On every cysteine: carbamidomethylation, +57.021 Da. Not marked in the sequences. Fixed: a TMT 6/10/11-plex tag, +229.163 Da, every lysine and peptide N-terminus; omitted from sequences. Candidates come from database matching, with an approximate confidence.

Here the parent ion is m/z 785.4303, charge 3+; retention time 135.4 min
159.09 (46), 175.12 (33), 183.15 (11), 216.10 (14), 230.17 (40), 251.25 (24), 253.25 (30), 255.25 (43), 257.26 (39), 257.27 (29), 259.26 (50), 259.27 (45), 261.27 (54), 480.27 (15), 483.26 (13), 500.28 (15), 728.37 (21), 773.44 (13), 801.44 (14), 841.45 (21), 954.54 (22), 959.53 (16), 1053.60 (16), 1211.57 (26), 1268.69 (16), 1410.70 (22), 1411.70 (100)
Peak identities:
y1: 175.12
y4: 500.28
y6: 728.37
y7: 841.45
y8: 954.54
y9: 1053.60
y11: 1268.69
b5: 801.44
y4-NH3: 483.26
a5: 773.44
Imm-W: 159.09
tag ion: 230.17
Peptide: RAENTWVSQVLINNPIDR
Probability correct: 90%
Alternatives: none
Theoretical neutral mass: 2353.2705 Da | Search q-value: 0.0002

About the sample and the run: Origin (species): Mytilus galloprovincialis. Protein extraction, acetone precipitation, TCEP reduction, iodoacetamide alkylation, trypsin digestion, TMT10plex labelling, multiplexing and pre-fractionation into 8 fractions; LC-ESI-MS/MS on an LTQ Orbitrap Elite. Sample conditions: material: oocytes; multiplexed conditions: seawater control, DMSO 1.5 M, ethylene glycol 1.5 M, each cryoprotectant with flash freezing or monitored slow freezing; fraction: 6. Digest: trypsin. Data acquired on LTQ Orbitrap Elite.